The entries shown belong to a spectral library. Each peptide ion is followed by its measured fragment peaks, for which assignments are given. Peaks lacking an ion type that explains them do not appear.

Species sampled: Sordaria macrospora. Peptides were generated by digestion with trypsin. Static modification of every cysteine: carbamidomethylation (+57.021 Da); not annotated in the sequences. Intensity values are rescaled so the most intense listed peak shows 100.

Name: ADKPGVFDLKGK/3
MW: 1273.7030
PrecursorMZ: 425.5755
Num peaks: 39
120.081 67 imm. F
127.086 2 internal PG-CO
129.102 100 y1-H2O
130.086 4 y1-NH3
147.113 6 y1
155.082 13 internal PG
157.097 2 internal GV
159.077 7 a2
186.123 3 y2-H2O
187.071 6 b2
204.134 20 y2
223.160 15 y4^2
226.118 15 b5-H2O^2
226.155 6 internal KP
235.107 2 internal FD-CO
242.186 4 internal LK
244.129 6 internal DK
254.150 12 internal PGV
263.102 6 internal FD
297.156 4 b3-H2O
314.219 3 y3-H2O
332.229 12 y3
354.208 6 y6^2
382.245 6 internal KPGV
427.302 2 y4-H2O
445.313 22 y4
480.779 17 y9^2
516.246 9 internal PGVFD
540.316 2 a6
544.826 5 y10^2
550.300 4 b6-H2O
560.341 28 y5
568.310 16 b6
602.338 4 y11^2
707.410 25 y6
806.474 6 y7
830.403 3 b8
863.501 15 y8
960.555 15 y9
Confidence: almost certain